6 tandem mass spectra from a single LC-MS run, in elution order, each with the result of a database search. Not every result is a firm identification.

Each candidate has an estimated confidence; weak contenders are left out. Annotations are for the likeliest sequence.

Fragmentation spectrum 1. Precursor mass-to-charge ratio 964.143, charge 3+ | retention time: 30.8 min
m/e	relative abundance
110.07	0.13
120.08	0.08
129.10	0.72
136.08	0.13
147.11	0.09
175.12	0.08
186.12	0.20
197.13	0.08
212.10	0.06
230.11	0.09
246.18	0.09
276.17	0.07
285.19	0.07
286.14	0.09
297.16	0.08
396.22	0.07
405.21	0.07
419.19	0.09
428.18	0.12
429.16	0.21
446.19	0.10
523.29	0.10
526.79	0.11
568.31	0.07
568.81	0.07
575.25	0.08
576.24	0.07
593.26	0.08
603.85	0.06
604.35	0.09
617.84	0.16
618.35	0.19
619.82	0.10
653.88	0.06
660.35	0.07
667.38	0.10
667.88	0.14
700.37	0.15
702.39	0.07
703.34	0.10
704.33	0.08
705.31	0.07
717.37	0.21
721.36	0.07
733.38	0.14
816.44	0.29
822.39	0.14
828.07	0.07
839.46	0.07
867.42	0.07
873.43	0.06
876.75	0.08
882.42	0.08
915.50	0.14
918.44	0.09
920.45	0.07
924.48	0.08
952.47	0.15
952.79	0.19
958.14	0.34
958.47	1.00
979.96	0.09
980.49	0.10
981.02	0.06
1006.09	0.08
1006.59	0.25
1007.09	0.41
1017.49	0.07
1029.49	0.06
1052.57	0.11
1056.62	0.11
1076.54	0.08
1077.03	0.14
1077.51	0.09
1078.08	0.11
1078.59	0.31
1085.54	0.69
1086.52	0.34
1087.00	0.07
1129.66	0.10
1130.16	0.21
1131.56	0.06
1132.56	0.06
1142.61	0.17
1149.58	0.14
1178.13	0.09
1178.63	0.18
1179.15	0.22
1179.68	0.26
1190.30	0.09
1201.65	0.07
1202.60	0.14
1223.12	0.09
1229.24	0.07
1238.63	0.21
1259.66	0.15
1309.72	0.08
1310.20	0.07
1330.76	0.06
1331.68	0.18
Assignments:
110.07 → imm. H
120.08 → imm. F
129.10 → y1-H2O
136.08 → imm. Y
147.11 → y1
212.10 → b2-H2O
230.11 → b2
246.18 → y2
276.17 → int. FK
428.18 → b4-H2O
429.16 → b4-NH3
446.19 → b4
523.29 → y4
526.79 → y9 2+
575.25 → b5-H2O
576.24 → b5-NH3
593.26 → b5
619.82 → y11 2+
660.35 → y5
703.34 → b6-H2O
704.33 → b6-NH3
705.31 → int. PSEYLD
717.37 → y6
721.36 → b6
733.38 → y13 2+
816.44 → y7
915.50 → y8
920.45 → y16-NH3 2+
958.14 → p-H2O 3+
958.47 → p-NH3 3+
1029.49 → b18-NH3 2+
1052.57 → y9
1076.54 → y19-H2O 2+
1077.03 → y19-NH3 2+
1085.54 → y19 2+
1149.58 → y20 2+
1223.12 → y21 2+
1238.63 → y11
Leading candidate: QTTDFKPSEYLDNIGEHVVGHNYVK
ID confidence: 99%
Likely also present: VGKPEEKAPAQVVYAGAPVITATEIKANVSMPEVAER, 4+, precursor 963.28. Ions: y1 175.12, b3 285.19, y6 700.37, b8 839.46, y8 918.44, y10 1131.56

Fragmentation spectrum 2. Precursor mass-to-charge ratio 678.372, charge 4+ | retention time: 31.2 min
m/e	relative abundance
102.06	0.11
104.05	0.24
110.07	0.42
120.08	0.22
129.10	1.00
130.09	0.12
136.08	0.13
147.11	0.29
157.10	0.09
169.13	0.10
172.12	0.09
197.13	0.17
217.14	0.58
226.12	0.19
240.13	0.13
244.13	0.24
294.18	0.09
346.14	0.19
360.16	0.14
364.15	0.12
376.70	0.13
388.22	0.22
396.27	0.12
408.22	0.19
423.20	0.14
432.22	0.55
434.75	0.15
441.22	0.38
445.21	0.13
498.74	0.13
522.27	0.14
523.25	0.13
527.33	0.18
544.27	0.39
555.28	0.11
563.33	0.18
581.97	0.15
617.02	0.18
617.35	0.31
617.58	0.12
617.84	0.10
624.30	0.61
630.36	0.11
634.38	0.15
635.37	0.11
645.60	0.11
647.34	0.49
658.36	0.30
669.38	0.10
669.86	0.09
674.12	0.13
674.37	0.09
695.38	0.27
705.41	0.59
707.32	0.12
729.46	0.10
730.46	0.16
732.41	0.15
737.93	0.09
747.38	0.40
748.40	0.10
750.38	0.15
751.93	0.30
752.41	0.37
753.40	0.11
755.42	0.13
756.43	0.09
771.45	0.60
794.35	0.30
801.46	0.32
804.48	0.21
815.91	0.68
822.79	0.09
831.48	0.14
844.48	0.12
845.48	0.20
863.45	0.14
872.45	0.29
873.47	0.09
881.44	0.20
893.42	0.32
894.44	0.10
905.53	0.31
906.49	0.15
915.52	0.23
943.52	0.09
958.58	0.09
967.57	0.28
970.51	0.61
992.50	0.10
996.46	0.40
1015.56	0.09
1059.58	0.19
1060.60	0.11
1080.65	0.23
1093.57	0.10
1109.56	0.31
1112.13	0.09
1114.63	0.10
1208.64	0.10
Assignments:
102.06 → imm. E
104.05 → imm. M
110.07 → imm. H
120.08 → imm. F
129.10 → y1-H2O
130.09 → y1-NH3
147.11 → y1
169.13 → int. PV-CO
197.13 → int. PV
217.14 → a2
244.13 → int. DK
294.18 → y2
360.16 → b3
376.70 → y6 2+
408.22 → y3
423.20 → int. IHGD
432.22 → y7-H2O 2+
434.75 → b8 2+
441.22 → y7 2+
498.74 → y8 2+
523.25 → y4
544.27 → y14 3+
555.28 → y9 2+
581.97 → y15 3+
624.30 → y5
630.36 → a6
645.60 → y23 4+
647.34 → y17 3+
658.36 → b6
674.12 → p-NH3 4+
674.37 → p-NH3 4+ isotope
695.38 → b13 2+
747.38 → y13 2+
751.93 → b14 2+
771.45 → b7
801.46 → b15 2+
815.91 → y14 2+
822.79 → y22 3+
863.45 → y15-H2O 2+
872.45 → y15 2+
881.44 → y7
915.52 → b17 2+
967.57 → b9
970.51 → y17 2+
996.46 → y8
1080.65 → b10
1109.56 → y9
Leading candidate: MLDKGLIPVIHGDIVIDEKTDNFK
ID confidence: 99%

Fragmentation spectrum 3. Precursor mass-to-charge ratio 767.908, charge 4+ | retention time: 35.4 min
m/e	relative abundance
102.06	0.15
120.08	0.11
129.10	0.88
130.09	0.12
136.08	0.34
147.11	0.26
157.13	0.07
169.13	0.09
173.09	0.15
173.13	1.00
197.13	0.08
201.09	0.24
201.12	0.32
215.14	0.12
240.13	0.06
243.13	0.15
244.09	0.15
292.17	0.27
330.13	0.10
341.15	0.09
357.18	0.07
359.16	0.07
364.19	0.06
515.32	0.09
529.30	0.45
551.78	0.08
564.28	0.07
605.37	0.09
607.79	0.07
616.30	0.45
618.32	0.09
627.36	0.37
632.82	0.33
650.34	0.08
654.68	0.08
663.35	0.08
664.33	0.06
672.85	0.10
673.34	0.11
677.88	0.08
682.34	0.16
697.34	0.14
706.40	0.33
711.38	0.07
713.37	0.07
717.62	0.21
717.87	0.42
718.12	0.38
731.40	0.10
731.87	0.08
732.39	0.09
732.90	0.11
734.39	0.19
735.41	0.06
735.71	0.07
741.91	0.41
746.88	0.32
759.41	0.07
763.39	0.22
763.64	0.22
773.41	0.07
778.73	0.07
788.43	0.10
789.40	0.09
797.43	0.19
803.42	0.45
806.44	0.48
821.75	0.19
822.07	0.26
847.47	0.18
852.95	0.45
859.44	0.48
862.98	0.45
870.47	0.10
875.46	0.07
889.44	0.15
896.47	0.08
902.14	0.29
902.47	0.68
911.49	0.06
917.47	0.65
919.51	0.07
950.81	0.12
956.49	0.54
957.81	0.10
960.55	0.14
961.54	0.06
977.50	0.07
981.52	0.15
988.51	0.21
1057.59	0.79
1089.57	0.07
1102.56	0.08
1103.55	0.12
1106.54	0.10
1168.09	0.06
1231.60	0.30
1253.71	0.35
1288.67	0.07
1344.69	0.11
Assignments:
102.06 → imm. E
120.08 → imm. F
129.10 → y1-H2O
130.09 → y1-NH3
147.11 → y1
173.09 → a2
201.09 → b2
201.12 → y4-NH3 2+
330.13 → b3
357.18 → int. ELN
359.16 → int. EAGT
529.30 → y10 2+
551.78 → b10 2+
607.79 → b11-NH3 2+
616.30 → b11 2+
627.36 → y12 2+
664.33 → b12-NH3 2+
672.85 → b12 2+
677.88 → y13 2+
706.40 → y14 2+
732.90 → y15-H2O 2+
741.91 → y15 2+
797.43 → y16-H2O 2+
806.44 → y16 2+
862.98 → y17 2+
889.44 → b8
988.51 → b9
1057.59 → y10
1102.56 → b10
1231.60 → b11
1253.71 → y12
1344.69 → b12
Leading candidate: AEELNKGFVNEIIEAGTPVPGEKEVASLK
ID confidence: 99%

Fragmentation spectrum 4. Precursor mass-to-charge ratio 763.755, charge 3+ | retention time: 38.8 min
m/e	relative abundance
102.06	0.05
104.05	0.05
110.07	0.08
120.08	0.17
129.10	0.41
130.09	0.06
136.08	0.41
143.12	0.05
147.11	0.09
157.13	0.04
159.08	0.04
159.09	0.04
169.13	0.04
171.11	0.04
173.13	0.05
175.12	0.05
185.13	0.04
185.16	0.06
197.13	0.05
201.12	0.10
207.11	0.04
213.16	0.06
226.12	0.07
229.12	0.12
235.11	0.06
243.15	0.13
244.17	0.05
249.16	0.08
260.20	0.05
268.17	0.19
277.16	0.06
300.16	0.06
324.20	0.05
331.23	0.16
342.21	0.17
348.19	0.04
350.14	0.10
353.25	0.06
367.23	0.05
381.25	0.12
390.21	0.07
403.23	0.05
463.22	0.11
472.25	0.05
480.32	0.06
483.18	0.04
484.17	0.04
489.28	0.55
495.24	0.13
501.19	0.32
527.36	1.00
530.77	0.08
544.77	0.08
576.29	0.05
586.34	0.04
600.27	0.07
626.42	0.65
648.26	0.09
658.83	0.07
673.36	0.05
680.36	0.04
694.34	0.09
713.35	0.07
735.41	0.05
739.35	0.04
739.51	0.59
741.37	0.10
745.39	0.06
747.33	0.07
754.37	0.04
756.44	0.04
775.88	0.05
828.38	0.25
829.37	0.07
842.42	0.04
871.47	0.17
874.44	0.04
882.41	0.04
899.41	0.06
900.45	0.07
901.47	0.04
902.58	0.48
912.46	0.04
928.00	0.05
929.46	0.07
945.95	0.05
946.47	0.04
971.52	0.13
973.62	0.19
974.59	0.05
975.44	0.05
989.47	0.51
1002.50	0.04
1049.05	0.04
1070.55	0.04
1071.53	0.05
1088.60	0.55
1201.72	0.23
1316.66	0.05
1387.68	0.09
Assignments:
120.08 → imm. F
129.10 → y1-H2O
130.09 → y1-NH3
136.08 → imm. Y
143.12 → int. VA-CO
147.11 → y1
157.13 → int. AL-CO
169.13 → int. VP-CO
171.11 → int. VA
185.13 → int. AL
185.16 → int. VL-CO
197.13 → int. VP
201.12 → int. LD-CO
207.11 → int. AY-CO
213.16 → int. VL
226.12 → b2-NH3
229.12 → int. LD
235.11 → int. AY
243.15 → b2
249.16 → int. YI-CO
260.20 → y2
268.17 → int. PVA
277.16 → int. YI
300.16 → int. LDA
324.20 → b3-H2O
331.23 → y3
342.21 → b3
348.19 → int. AYI
350.14 → int. DAY
367.23 → int. VPVA
381.25 → int. PVAL
463.22 → int. LDAY
472.25 → b4-NH3
489.28 → b4
495.24 → b9 2+
501.19 → int. PSSND
527.36 → y5
544.77 → b10 2+
586.34 → b5
600.27 → int. PSSNDV
626.42 → y6
658.83 → b12 2+
673.36 → b6
694.34 → b13 2+
739.51 → y7
756.44 → y14-H2O 2+
775.88 → b14 2+
874.44 → b8
902.58 → y8
971.52 → b18-NH3 2+
973.62 → y9
989.47 → b9
1071.53 → b10-NH3
1201.72 → y11
1316.66 → b12
1387.68 → b13
Leading candidate: NKVFPSSNDVLDAYIVPVALK
ID confidence: 99%

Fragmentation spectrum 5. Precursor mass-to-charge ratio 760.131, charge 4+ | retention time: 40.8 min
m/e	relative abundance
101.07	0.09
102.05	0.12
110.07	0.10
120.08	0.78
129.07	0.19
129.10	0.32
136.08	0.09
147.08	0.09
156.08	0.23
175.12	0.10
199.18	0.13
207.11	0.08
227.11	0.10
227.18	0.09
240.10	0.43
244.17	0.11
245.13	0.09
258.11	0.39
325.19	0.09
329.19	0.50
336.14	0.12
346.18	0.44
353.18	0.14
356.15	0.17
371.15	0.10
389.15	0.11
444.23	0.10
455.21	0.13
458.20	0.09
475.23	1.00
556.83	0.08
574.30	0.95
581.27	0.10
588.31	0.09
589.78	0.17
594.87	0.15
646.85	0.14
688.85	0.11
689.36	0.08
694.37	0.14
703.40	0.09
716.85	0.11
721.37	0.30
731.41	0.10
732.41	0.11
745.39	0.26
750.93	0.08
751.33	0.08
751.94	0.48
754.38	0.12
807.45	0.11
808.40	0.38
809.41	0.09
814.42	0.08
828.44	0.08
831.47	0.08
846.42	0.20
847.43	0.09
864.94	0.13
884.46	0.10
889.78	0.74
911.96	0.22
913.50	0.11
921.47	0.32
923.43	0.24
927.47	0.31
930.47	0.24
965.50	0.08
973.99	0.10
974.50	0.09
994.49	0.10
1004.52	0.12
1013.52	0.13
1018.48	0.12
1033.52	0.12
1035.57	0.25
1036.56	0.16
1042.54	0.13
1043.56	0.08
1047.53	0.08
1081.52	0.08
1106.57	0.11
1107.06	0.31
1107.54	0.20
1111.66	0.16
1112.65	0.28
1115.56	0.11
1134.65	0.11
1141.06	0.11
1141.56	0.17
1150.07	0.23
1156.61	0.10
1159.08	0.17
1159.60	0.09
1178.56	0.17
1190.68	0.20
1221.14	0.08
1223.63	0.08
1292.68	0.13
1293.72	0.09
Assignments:
101.07 → imm. Q
102.05 → a1
120.08 → imm. F
175.12 → y1
227.11 → int. PE
240.10 → b2-H2O
258.11 → b2
346.18 → y3
353.18 → b3-H2O
356.15 → int. PEE
455.21 → int. PEEV
458.20 → y4-NH3
475.23 → y4
574.30 → y5
581.27 → y11-NH3 2+
589.78 → y11 2+
689.36 → y18 3+
721.37 → y6
808.40 → y7
809.41 → b13 2+
814.42 → y21 3+
864.94 → b14-H2O 2+
889.78 → y23 3+
911.96 → y16 2+
921.47 → b15-H2O 2+
923.43 → y8
927.47 → y24 3+
930.47 → b15 2+
1013.52 → b17-H2O 2+
1033.52 → y18 2+
1107.06 → y19 2+
1115.56 → b19 2+
1150.07 → b20-H2O 2+
1156.61 → y20 2+
1159.08 → b20 2+
1178.56 → y11
Leading candidate: EQLPEEVFKDVRFEIPSADSFVEGNR
ID confidence: 99%

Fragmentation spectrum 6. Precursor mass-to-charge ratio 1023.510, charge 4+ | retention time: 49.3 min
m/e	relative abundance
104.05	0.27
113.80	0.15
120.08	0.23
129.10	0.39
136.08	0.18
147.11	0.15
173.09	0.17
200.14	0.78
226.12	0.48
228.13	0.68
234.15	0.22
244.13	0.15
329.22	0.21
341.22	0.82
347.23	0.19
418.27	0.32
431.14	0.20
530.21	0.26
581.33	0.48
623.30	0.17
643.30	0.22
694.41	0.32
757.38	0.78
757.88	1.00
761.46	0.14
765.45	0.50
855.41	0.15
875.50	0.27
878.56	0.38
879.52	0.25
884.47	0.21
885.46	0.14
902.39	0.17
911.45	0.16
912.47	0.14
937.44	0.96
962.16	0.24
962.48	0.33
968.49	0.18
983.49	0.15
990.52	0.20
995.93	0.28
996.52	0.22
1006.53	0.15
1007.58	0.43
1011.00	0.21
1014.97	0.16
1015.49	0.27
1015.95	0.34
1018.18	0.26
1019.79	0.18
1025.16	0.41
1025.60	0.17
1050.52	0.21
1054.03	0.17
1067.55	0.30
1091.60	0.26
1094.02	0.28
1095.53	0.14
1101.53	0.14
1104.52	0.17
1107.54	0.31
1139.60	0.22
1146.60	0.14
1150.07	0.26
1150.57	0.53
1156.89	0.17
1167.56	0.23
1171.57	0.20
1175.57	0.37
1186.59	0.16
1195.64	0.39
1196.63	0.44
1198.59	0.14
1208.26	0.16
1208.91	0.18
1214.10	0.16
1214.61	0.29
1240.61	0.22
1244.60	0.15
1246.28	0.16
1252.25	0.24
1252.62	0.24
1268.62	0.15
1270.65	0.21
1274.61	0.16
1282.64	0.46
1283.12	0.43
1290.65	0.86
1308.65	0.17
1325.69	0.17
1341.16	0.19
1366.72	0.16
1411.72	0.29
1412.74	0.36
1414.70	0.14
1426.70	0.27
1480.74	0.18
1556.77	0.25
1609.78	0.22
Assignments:
104.05 → imm. M
129.10 → y1-H2O
136.08 → imm. Y
147.11 → y1
173.09 → b2
226.12 → b3-H2O
234.15 → y2
244.13 → b3
329.22 → y3-H2O
347.23 → y3
418.27 → y4
581.33 → y5
694.41 → y6
765.45 → y7
1007.58 → y9
1195.64 → y11
1411.72 → y13
Leading candidate: ATAIGSGRPIAM[+15.9949]EVLESKYDENMTVSEGMELALYALSK
ID confidence: 75%
Other candidates: ATAIGSGRPIAMEVLESKYDENM[+15.9949]TVSEGMELALYALSK (confidence 15%)
The site of the modification is ambiguous.

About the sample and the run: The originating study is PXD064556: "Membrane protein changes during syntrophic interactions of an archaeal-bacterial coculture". Species in the dataset: Nitratidesulfovibrio vulgaris str. Hildenborough and Methanococcus maripaludis S2. Experimental condition: treatment: monoculture; material: whole cells; medium: CCMA medium, anaerobic, 37 °C; time: stationary phase. The digesting enzyme was trypsin. The spectra come from Orbitrap Exploris 480, and fragmentation was by HCD.